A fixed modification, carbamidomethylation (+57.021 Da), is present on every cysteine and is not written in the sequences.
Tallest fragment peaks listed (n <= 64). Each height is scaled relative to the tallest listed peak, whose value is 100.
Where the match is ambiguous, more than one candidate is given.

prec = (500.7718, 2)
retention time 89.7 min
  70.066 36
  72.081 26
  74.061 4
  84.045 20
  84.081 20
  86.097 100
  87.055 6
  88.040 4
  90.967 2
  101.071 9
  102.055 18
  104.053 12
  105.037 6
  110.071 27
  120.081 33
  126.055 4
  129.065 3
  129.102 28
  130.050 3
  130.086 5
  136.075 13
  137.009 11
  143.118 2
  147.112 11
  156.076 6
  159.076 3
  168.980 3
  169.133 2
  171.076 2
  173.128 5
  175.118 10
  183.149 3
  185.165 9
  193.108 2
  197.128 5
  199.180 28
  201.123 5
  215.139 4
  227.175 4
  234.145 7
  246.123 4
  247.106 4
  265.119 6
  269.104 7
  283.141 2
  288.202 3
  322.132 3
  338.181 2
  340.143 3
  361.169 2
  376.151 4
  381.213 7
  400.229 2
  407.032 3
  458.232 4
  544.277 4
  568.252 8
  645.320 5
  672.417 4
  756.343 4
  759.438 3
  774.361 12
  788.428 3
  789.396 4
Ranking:
1. LIETYFSK (near certain, 99%)
Measured neutral mass: 999.529 Da
Residues whose order the peaks leave open: none
Fragment assignments: 147.11 = y1 | 234.15 = y2 | 381.21 = y3 | 544.28 = y4 | 645.32 = y5 | 774.36 = y6 | 227.18 = b2 | 129.10 = y1-18 | 130.09 = y1-17 | 199.18 = a2 | 74.06 = imm(T) | 84.05 = imm(E-18) | 84.08 = imm(K-17) | 86.10 = imm(L/I) | 102.06 = imm(E) | 120.08 = imm(F) | 136.08 = imm(Y)

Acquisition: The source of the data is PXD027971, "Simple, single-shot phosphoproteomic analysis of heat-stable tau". Species listed for the study: Macaca mulatta and Rattus norvegicus. Experimental condition: material: dorsolateral prefrontal cortex; time: 25.3 years of age; age group: aged; extract: heat-stable fraction, total lysate (unenriched). Digested with trypsin. MS instrument: Q Exactive.